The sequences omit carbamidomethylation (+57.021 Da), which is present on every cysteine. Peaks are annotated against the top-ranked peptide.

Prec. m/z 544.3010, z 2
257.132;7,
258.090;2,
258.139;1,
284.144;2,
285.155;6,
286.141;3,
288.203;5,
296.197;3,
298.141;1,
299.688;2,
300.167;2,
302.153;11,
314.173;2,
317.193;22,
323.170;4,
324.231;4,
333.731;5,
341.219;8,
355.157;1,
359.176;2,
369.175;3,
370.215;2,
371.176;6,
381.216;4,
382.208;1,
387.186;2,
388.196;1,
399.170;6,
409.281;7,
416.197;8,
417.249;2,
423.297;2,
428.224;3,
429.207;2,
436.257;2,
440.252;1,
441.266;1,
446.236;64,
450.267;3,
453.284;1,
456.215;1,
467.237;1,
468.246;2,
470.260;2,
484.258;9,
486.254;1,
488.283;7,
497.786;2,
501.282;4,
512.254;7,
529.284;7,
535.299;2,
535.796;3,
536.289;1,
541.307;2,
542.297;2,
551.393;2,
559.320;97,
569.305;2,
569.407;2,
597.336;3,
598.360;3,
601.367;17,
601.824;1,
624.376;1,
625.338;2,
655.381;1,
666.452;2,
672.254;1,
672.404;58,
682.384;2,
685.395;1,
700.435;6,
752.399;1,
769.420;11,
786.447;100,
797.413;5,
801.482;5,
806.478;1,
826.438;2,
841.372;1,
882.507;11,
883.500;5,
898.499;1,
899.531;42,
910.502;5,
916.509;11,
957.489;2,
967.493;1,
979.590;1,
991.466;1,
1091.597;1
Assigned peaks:
* 284.14 = b3-18
* 300.17 = y3-17
* 302.15 = b3
* 314.17 = internal LEA
* 317.19 = y3
* 341.22 = internal LNL
* 359.18 = internal MLN
* 399.17 = b4-17
* 416.20 = b4
* 428.22 = y4-18
* 429.21 = y4-17
* 441.27 = y8-18(2+)
* 446.24 = y4
* 450.27 = y8(2+)
* 470.26 = internal NLLE
* 501.28 = a5
* 512.25 = b5-17
* 529.28 = b5
* 535.30 = prec-18(2+)
* 541.31 = y5-18
* 542.30 = y5-17
* 559.32 = y5
* 625.34 = b6-17
* 655.38 = y6-17
* 672.40 = y6
* 769.42 = y7-17
* 786.45 = y7
* 882.51 = y8-17
* 899.53 = y8
Sequence: GMLNLLEAAR [0.99]
Mods: none; Monoisotopic mass: 1086.5856 Da; Mass error: +1.7 ppm; Matched intensity: 72%; Bond coverage: 6 of 9; Protein: UDP-glucose 4-epimerase (galE, Q1D6M2); Protein positions: 95-104; Species: Myxococcus xanthus; Neutral mass: 1086.587 Da; Residues whose order the peaks leave open: G1-M2, A8-R10

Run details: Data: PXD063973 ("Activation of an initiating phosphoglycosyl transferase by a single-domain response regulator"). The sample was obtained from Myxococcus xanthus DK 1622. Experimental condition: strain: DK1622 background; material: cells. Digestion protease: trypsin. Instrument and fragmentation method: Orbitrap Exploris 480, HCD.